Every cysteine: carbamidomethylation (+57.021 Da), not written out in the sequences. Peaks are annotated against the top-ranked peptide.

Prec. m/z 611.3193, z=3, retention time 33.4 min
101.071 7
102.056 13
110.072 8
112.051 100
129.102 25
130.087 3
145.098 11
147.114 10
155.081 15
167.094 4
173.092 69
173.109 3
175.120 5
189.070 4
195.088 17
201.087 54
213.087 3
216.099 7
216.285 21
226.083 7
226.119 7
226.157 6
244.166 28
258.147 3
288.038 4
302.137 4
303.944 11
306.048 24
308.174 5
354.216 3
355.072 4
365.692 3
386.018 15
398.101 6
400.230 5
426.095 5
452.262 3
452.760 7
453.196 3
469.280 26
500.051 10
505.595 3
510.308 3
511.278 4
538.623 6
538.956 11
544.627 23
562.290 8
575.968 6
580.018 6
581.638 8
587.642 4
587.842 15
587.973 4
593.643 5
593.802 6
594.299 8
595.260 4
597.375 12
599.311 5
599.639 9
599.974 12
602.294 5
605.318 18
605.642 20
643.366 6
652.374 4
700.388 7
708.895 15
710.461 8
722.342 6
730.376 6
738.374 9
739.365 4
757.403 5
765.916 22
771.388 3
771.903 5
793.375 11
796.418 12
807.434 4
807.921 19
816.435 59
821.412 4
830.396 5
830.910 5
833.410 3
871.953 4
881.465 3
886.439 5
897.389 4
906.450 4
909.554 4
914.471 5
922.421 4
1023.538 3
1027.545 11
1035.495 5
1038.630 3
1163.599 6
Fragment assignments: {"147.114": "y1", "244.166": "y2", "469.280": "y4", "597.375": "y5", "710.461": "y6", "909.554": "y8", "587.842": "y10++", "708.895": "y12++", "765.916": "y13++", "816.435": "y14++", "544.627": "y14+++", "587.642": "y15+++", "201.087": "b2", "302.137": "b3", "129.102": "y1-H2O", "130.087": "y1-NH3", "226.157": "y2-H2O", "354.216": "y3-H2O", "643.366": "y11-NH3++", "700.388": "y12-NH3++", "757.403": "y13-NH3++", "807.434": "y14-H2O++", "807.921": "y14-NH3++", "871.953": "y15-H2O++", "453.196": "b8-H2O++", "173.092": "a2", "605.318": "prec-H2O+++", "605.642": "prec-NH3+++", "216.099": "internal TN", "226.119": "internal PQ", "101.071": "Imm-Q", "102.056": "Imm-E", "110.072": "Imm-H", "587.973": "y15+++ iso1"}
Match: AETNNQHQQALKPQPK
Conf.: 0.99
Formula: C77H126N26O26 | Matched intensity: 49% | Source protein: Golgi membrane protein 1 (Golm1, Q91XA2) | Location: 191-206 | Observed mass: 1830.936 Da | Stretches of unproven order: N5-Q6, H7-Q8, Q9-A10, P13-Q14

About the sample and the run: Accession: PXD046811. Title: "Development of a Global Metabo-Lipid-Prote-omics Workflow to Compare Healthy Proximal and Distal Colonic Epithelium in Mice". The specimen is from Mus musculus. Recorded for this sample: genotype: wild type; health: healthy. Digestion protease: trypsin. Spectra were recorded on Q Exactive HF-X using HCD fragmentation.